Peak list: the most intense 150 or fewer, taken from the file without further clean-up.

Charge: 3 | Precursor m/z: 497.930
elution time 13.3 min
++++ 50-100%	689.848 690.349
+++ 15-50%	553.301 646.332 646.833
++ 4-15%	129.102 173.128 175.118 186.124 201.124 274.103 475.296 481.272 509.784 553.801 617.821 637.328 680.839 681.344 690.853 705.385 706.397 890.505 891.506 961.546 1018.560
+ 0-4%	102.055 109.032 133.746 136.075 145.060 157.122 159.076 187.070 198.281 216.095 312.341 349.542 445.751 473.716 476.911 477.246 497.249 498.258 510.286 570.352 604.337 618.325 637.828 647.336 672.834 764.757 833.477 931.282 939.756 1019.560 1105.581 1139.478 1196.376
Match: ISGESGAGKTEATKR
Probability: 99%
Runners-up: none close
Elemental formula: C60H106N20O24
Theoretical neutral mass: 1490.7689 Da
Matched intensity: 91%
Backbone bonds with an ion: 12 of 14
From protein: Unconventional myosin-Ic (MYO1C, O00159)
Peak labels:
* 102.055 = immonium E
* 145.060 = int SG
* 159.076 = int GE-CO
* 173.128 = a2
* 175.118 = y1
* 186.124 = int GK
* 187.070 = int GE
* 201.124 = b2
* 216.095 = int SGA
* 274.103 = int SGE
* 445.751 = y8^2
* 475.296 = y4
* 481.272 = y9^2
* 509.784 = y10^2
* 510.286 = y10^2 isotope
* 553.301 = y11^2
* 553.801 = y11^2 isotope
* 604.337 = y5
* 617.821 = y12^2
* 618.325 = y12^2 isotope
* 637.328 = y13-H2O^2
* 637.828 = y13-H2O^2 isotope
* 646.332 = y13^2
* 646.833 = y13^2 isotope
* 647.336 = y13^2 2nd isotope
* 680.839 = y14-H2O^2
* 681.344 = y14-H2O^2 isotope
* 689.848 = y14^2
* 690.349 = y14^2 isotope
* 690.853 = y14^2 2nd isotope
* 705.385 = y6
* 833.477 = y7
* 890.505 = y8
* 891.506 = y8 isotope
* 961.546 = y9
* 1018.560 = y10
* 1019.560 = y10 isotope
* 1105.581 = y11

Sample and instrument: Origin (species): Homo sapiens. Ion dissociation was performed by HCD.